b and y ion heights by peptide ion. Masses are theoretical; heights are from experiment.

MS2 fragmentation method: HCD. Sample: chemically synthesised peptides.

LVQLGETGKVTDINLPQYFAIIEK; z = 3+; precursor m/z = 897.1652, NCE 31
(147.113) 954 y1
(213.160) 2055 b2
(276.155) 991 y2
(341.218) 5507 b3
(389.239) 1629 y3
(454.302) 749 b4
(502.324) 685 y4
(554.805) 6879 y9^2+
(573.361) 1057 y5
(611.348) 547 y10^2+
(621.340) 1520 b12^2+
(640.366) 560 b6
(741.414) 403 b7
(791.446) 842 b15^2+
(883.492) 2695 y7
(1011.551) 1080 y8
(1025.599) 785 b10
(1108.604) 9999 y9
(1118.597) 950 y20^2+
(1175.139) 549 y21^2+
(1221.688) 1023 y10
(1241.674) 1878 b12
(1335.731) 1049 y11
(1354.758) 546 b13
(1468.801) 761 b14
(1581.885) 772 b15

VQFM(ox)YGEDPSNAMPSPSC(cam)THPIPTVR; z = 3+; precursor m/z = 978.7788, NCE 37
(175.119) 2076 y1
(228.134) 6205 b2
(274.187) 297 y2
(375.203) 2654 b3
(410.245) 428 y7^2+
(472.288) 5781 y4
(522.238) 1021 b4
(540.785) 235 y9^2+
(584.301) 286 y10^2+
(585.372) 451 y5
(632.827) 3166 y11^2+
(676.343) 1010 y12^2+
(682.425) 9999 y6
(685.301) 324 b5
(724.869) 2695 y13^2+
(790.390) 782 y14^2+
(819.484) 2049 y7
(825.908) 189 y15^2+
(882.930) 230 y16^2+
(920.531) 1017 y8
(974.972) 604 y18^2+
(986.392) 290 b8
(1080.562) 737 y9
(1167.594) 705 y10
(1264.647) 3086 y11
(1351.679) 1109 y12
(1448.731) 9394 y13
(1579.772) 1004 y14
(1650.809) 449 y15

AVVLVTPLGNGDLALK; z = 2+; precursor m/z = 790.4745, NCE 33
(147.113) 672 y1
(171.113) 4116 b2
(260.197) 391 y2
(270.181) 9999 b3
(331.234) 549 y3
(383.265) 6225 b4
(444.318) 960 y4
(482.334) 1361 b5
(499.287) 984 y10^2+
(549.811) 856 y11^2+
(583.381) 601 b6
(616.366) 626 y6
(730.409) 799 y7
(787.431) 2165 y8
(900.515) 806 y9
(997.568) 9296 y10
(1098.615) 5722 y11
(1197.684) 2279 y12
(1310.768) 842 y13

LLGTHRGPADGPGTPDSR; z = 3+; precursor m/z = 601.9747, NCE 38
(175.119) 796 y1
(227.175) 891 b2
(237.619) 251 y4^2+
(262.151) 9999 y2
(284.197) 246 b3
(365.180) 327 y7^2+
(377.178) 231 y3
(474.231) 1833 y4
(509.775) 253 b10^2+
(522.303) 58 b5
(538.286) 236 b11^2+
(575.278) 474 y5
(615.323) 67 b13^2+
(632.300) 1283 y6
(641.810) 285 y13^2+
(678.405) 168 b6
(710.340) 593 y14^2+
(729.353) 875 y7
(760.864) 435 y15^2+
(786.374) 4567 y8
(789.374) 4277 y16^2+
(845.916) 1142 y17^2+
(901.401) 376 y9
(972.438) 63 y10
(1018.543) 579 b10
(1069.491) 235 y11
(1075.564) 311 b11
(1126.512) 521 y12

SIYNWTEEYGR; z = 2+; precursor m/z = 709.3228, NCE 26
(175.119) 287 y1
(201.123) 3984 b2
(232.140) 1405 y2
(364.187) 1352 b3
(377.672) 18 y6^2+
(395.204) 1588 y3
(470.712) 593 y7^2+
(478.230) 1189 b4
(524.246) 1798 y4
(527.733) 342 y8^2+
(609.265) 2519 y9^2+
(653.289) 3784 y5
(664.309) 1005 b5
(665.807) 78 y10^2+
(754.337) 9999 y6
(765.357) 175 b6
(894.399) 39 b7
(940.416) 6699 y7
(1023.442) 39 b8
(1054.459) 5678 y8
(1186.505) 28 b9
(1217.522) 5185 y9

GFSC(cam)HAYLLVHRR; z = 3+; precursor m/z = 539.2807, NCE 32
(175.119) 2077 y1
(205.097) 1601 b2
(234.643) 87 y3^2+
(284.177) 98 y4^2+
(292.129) 308 b3
(340.719) 99 y5^2+
(397.261) 93 y6^2+
(468.279) 410 y3
(478.793) 998 y7^2+
(514.312) 3723 y8^2+
(567.347) 253 y4
(582.841) 5473 y9^2+
(589.219) 129 b5
(662.856) 3703 y10^2+
(680.431) 272 y5
(706.372) 9999 y11^2+
(823.319) 96 b7
(936.403) 317 b8
(956.579) 99 y7

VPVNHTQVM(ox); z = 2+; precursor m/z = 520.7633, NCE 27
(166.053) 9999 y1
(197.128) 879 b2
(265.122) 2812 y2
(388.706) 1467 b7^2+
(393.180) 383 y3
(438.240) 957 b8^2+
(471.229) 9999 y8^2+
(494.228) 451 y4
(547.299) 370 b5
(648.346) 462 b6
(745.330) 710 y6
(776.405) 3706 b7
(844.398) 1440 y7
(875.473) 3813 b8
(941.451) 2541 y8

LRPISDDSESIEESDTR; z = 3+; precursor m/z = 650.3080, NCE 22
(175.119) 884 y1
(270.192) 869 b2
(276.167) 1527 y2
(368.659) 768 y6^2+
(391.194) 754 y3
(425.201) 1556 y7^2+
(442.727) 1036 b8^2+
(468.717) 723 y8^2+
(478.226) 2776 y4
(507.249) 1842 b9^2+
(607.268) 5327 y5
(671.828) 2673 b12^2+
(736.311) 9999 y6
(849.395) 1587 y7
(884.447) 998 b8
(918.416) 655 y16^2+
(936.427) 2322 y8
(1013.490) 1573 b9
(1100.522) 1875 b10
(1213.606) 661 b11